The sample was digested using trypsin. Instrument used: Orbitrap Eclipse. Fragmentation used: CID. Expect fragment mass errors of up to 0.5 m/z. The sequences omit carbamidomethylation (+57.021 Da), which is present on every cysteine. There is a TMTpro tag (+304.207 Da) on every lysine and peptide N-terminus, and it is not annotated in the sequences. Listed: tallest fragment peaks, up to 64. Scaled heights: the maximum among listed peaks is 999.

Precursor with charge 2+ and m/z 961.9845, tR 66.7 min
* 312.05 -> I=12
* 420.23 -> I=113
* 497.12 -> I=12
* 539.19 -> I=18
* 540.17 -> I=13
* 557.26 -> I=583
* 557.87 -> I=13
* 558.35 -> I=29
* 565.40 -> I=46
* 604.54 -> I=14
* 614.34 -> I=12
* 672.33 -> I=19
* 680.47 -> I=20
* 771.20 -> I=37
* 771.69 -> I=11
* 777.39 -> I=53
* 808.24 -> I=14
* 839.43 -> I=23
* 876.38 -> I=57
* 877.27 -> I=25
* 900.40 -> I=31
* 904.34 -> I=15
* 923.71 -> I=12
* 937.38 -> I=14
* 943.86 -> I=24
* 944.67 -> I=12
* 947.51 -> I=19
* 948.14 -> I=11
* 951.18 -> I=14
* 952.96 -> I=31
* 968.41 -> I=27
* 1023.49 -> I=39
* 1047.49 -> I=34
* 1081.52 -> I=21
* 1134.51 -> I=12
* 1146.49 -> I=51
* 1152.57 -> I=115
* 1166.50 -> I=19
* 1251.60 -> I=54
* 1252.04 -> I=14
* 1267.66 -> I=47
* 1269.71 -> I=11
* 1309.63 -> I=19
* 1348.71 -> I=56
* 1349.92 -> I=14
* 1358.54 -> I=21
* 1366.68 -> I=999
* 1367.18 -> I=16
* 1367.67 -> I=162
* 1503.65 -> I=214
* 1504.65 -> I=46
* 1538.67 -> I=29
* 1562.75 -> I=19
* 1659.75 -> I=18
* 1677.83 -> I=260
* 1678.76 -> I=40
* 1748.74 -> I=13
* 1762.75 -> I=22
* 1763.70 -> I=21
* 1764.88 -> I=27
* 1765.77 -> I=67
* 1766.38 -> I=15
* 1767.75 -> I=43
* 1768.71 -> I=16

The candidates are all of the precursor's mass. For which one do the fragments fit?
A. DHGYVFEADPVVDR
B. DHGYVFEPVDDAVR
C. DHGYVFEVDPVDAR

Option C. The number of matched b and y ions is 15 for A, 16 for B and 20 for C.

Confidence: 99%
Interpreted peaks: 420.23 = b1, 557.26 = y5 or b2, 614.34 = b3, 672.33 = y6, 777.39 = b4, 839.43 = b12^2+, 876.38 = b5, 877.27 = b5 iso1, 900.40 = y8, 952.96 = p-18^2+, 1023.49 = b6, 1047.49 = y9, 1134.51 = b7-18, 1146.49 = y10, 1152.57 = b7, 1251.60 = b8, 1366.68 = y12, 1503.65 = y13, 1504.65 = y13 iso1, 1562.75 = b11, 1659.75 = b12-18, 1677.83 = b12, 1678.76 = b12 iso1